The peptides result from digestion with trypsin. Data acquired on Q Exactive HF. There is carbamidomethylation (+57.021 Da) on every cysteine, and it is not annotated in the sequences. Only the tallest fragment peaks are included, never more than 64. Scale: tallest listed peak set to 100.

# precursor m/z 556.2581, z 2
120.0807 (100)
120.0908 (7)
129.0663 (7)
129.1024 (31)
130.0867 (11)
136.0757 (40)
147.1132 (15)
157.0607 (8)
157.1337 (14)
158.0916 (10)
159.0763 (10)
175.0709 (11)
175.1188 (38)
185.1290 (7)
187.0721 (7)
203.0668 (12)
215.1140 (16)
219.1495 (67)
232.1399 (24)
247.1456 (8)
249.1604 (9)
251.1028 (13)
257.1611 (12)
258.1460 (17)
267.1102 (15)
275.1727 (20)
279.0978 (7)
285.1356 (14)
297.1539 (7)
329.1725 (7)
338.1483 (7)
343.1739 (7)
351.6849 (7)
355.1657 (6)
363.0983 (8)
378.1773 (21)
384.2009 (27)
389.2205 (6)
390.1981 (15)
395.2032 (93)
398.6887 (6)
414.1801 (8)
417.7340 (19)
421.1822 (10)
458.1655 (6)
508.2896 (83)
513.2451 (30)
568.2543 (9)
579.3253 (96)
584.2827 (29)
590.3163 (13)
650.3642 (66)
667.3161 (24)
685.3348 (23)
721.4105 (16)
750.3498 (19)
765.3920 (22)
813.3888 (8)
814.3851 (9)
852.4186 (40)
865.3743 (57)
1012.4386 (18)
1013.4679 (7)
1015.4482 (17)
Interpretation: VFDCSLDQK
Assignment confidence: 99%
Modifications: only the fixed ones
Chemical formula: C47H74N12O17S
Precursor mass error: +0.1 ppm
Cleavages seen: 7 of 8
Measured neutral mass: 1110.502 Da
Labelled peaks:
120.0807 (100) imm. F
120.0908 (7) unassigned
129.0663 (7) unassigned
129.1024 (31) y1-H2O
130.0867 (11) y1-NH3
136.0757 (40) unassigned
147.1132 (15) y1
157.0607 (8) unassigned
157.1337 (14) unassigned
158.0916 (10) unassigned
159.0763 (10) unassigned
175.0709 (11) unassigned
175.1188 (38) unassigned
185.1290 (7) unassigned
187.0721 (7) unassigned
203.0668 (12) unassigned
215.1140 (16) unassigned
219.1495 (67) a2
232.1399 (24) unassigned
247.1456 (8) b2
249.1604 (9) unassigned
251.1028 (13) unassigned
257.1611 (12) y2-H2O
258.1460 (17) y2-NH3
267.1102 (15) unassigned
275.1727 (20) y2
279.0978 (7) unassigned
285.1356 (14) unassigned
297.1539 (7) unassigned
329.1725 (7) unassigned
338.1483 (7) unassigned
343.1739 (7) unassigned
351.6849 (7) unassigned
355.1657 (6) unassigned
363.0983 (8) int. DCS
378.1773 (21) unassigned
384.2009 (27) unassigned
389.2205 (6) unassigned
390.1981 (15) y3
395.2032 (93) unassigned
398.6887 (6) unassigned
414.1801 (8) unassigned
417.7340 (19) unassigned
421.1822 (10) unassigned
458.1655 (6) unassigned
508.2896 (83) unassigned
513.2451 (30) unassigned
568.2543 (9) unassigned
579.3253 (96) unassigned
584.2827 (29) unassigned
590.3163 (13) y5
650.3642 (66) unassigned
667.3161 (24) unassigned
685.3348 (23) unassigned
721.4105 (16) unassigned
750.3498 (19) y6
765.3920 (22) unassigned
813.3888 (8) unassigned
814.3851 (9) unassigned
852.4186 (40) unassigned
865.3743 (57) y7
1012.4386 (18) y8
1013.4679 (7) unassigned
1015.4482 (17) unassigned